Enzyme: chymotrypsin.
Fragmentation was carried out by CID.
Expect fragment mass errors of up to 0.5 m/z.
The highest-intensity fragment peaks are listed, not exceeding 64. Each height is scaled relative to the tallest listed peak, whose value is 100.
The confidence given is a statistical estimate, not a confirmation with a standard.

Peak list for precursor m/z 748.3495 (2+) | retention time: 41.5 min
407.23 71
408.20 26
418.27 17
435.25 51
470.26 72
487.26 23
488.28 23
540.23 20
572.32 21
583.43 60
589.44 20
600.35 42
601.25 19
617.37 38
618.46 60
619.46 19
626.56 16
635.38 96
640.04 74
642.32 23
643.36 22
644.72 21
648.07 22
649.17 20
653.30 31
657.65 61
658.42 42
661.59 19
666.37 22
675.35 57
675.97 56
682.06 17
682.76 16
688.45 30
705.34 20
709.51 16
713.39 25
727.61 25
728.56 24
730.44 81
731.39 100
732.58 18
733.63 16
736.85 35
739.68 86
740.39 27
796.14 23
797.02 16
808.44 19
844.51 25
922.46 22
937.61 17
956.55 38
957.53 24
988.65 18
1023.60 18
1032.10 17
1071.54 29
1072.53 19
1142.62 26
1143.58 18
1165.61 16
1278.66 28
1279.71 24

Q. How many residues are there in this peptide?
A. Length: 13 residues.

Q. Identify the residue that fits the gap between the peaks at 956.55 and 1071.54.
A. A difference of 114.99 is observed; it matches aspartate (D), residue mass 115.03.

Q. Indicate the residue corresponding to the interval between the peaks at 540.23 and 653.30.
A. Here the gap is 113.07, a match for leucine or isoleucine (L/I) with its residue mass of 113.08.

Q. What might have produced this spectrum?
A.
1. KIQETQDLDAGDY | 0.99

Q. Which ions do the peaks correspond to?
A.
739.68: precursor-H2O(2+)
600.35: b_5
956.55: b_8
653.30: y_6
1071.54: b_9
1142.62: b_10
957.53: b_8 M+1
572.32: a_5
540.23: y_5
601.25: b_5 M+1
1072.53: b_9 M+1
1143.58: b_10 M+1

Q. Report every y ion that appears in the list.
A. y5 and y6.

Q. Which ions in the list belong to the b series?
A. b5, b8, b9 and b10.